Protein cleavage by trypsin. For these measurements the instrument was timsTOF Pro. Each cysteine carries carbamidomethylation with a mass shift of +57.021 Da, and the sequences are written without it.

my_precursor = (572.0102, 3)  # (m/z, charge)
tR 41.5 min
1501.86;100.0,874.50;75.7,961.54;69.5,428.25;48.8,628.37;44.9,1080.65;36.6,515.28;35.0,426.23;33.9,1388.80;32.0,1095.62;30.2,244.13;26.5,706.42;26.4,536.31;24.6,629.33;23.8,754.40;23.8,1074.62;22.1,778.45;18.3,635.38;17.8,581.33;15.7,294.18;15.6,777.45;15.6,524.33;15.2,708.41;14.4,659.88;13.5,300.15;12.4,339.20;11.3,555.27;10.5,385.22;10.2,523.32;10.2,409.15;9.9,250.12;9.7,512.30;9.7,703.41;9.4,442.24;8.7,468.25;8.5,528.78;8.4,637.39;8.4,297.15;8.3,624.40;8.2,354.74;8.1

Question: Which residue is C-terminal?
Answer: Lysine, written K.

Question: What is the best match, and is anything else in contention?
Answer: VLIADKLSPAAVEIFK - confident, 99%

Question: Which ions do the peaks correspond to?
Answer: 244.13: internal-DK, 294.18: y2+, 300.15: internal-IAD, 339.20: internal-PAAV, 428.25: internal-IADK, 512.30: b5+, 536.31: y4+, 635.38: y5+, 706.42: y6+, 777.45: y7+, 874.50: y8+, 961.54: y9+, 1074.62: y10+, 1388.80: y13+, 1501.86: y14+

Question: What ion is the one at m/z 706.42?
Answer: m/z 706.42 represents y6+, namely the last 6 residues (AVEIFK), charge 1+.